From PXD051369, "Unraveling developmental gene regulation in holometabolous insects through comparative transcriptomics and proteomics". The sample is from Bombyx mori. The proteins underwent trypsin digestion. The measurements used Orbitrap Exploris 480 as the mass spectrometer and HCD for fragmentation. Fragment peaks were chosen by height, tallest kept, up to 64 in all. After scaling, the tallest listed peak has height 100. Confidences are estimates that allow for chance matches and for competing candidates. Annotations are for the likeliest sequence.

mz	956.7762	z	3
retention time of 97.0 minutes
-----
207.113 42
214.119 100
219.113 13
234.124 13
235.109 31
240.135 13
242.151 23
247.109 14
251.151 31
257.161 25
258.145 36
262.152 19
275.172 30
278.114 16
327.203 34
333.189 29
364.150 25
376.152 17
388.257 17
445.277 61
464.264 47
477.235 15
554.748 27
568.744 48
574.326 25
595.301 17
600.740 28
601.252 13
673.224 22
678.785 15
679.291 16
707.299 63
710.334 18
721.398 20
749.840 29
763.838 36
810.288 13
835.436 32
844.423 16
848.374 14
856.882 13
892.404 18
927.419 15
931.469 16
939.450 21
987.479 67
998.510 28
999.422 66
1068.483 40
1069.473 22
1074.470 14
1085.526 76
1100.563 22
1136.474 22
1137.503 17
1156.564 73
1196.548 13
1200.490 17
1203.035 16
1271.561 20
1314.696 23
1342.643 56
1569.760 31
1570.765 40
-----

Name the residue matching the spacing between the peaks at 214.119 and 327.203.
Observed difference: 113.084. Matching residue: leucine or isoleucine (L/I). Residue mass: 113.084.

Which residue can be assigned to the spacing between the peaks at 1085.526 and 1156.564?
With a residue mass of 71.037, alanine (A) matches the gap of 71.038.

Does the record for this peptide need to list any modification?
Negative.

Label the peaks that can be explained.
214.119 b2; 1085.526 y9; 1156.564 y10; 999.422 b9; 707.299 b13^2; 445.277 y4; 1342.643 y11; 568.744 b10^2; 464.264 b4; 1570.765 y14 M+1; 1068.483 y9-NH3; 763.838 b14^2; 258.145 y2-NH3; 327.203 b3; 835.436 y7; 251.151 internal-LH; 1569.760 y14; 275.172 y2; 998.510 y8; 574.326 y5; 257.161 y2-H2O; 242.151 internal-LQ; 1136.474 b10; 721.398 y6; 1271.561 y22^2; 710.334 b6; 892.404 b16^2; 595.301 b5; 1137.503 y20^2; 388.257 y3; 1203.035 y21^2; 679.291 b12^2 M+1; 278.114 internal-YN; 678.785 b12^2; 1074.470 b19^2; 848.374 b15-NH3^2; 856.882 b15^2

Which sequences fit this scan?
NVLHMDSSDHYGGLWASYNFEGLQK
Confidence: 0.99

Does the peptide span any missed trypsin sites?
Zero missed sites.

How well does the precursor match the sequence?
Using the theoretical m/z of 956.7731, one obtains an error of +3.3 ppm.

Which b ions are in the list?
b2, b3, b4, b5, b6, b9, b10, b12, b13, b14, b15, b16 and b19.

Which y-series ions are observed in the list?
y2, y3, y4, y5, y6, y7, y8, y9, y10, y11, y14, y20, y21 and y22.